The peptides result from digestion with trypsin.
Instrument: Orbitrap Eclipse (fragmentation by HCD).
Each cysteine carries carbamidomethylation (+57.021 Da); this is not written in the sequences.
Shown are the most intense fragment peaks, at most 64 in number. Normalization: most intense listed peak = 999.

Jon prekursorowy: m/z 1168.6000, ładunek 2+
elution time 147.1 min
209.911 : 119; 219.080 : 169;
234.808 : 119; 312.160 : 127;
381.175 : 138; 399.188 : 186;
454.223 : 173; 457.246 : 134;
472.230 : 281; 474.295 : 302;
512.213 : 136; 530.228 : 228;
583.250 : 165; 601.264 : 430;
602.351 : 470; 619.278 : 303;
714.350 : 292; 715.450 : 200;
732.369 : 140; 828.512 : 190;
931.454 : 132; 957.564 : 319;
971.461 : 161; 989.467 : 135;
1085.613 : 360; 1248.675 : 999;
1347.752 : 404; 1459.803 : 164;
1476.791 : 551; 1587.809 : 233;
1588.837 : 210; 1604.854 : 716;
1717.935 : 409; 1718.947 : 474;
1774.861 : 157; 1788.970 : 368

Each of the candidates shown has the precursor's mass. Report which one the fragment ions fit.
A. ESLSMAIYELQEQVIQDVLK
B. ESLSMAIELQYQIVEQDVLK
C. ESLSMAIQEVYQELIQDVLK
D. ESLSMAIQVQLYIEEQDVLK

ESLSMAIQEVYQELIQDVLK, candidate C. Matched b and y ions stand at 7 for A, 7 for B, 14 for C and 8 for D.

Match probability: 99%
Annotation: 474.30 = y4, 602.35 = y5, 828.51 = y7, 957.56 = y8, 1085.61 = y9, 1248.68 = y10, 1347.75 = y11, 1476.79 = y12, 1604.85 = y13, 1717.94 = y14, 1788.97 = y15, 619.28 = b6, 732.37 = b7, 989.47 = b9, 1587.81 = y13-NH3, 312.16 = b3-H2O, 399.19 = b4-H2O, 530.23 = b5-H2O, 601.26 = b6-H2O, 714.35 = b7-H2O, 971.46 = b9-H2O, 219.08 = int(SM), 1718.95 = y14 iso1